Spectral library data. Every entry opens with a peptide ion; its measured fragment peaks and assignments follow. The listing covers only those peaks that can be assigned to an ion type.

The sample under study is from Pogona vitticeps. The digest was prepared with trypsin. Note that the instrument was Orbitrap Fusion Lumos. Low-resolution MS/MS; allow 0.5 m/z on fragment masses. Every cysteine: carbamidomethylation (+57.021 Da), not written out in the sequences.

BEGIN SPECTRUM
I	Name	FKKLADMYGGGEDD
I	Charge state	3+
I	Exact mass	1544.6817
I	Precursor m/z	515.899
249.32, 1000 = y(2)
584.95, 979 = b(11)++
706.99, 959 = b(13)++
649.58, 904 = b(12)++
510.21, 851 = precursor-H2O+++
635.60, 700 = y(12)++
556.43, 623 = b(10)++
997.55, 551 = b(8)
575.75, 457 = b(11)-H2O++
834.51, 423 = b(7)
703.51, 399 = b(6)
588.48, 378 = b(5)
1168.60, 371 = b(11)
END SPECTRUM
Match confidence: 0.99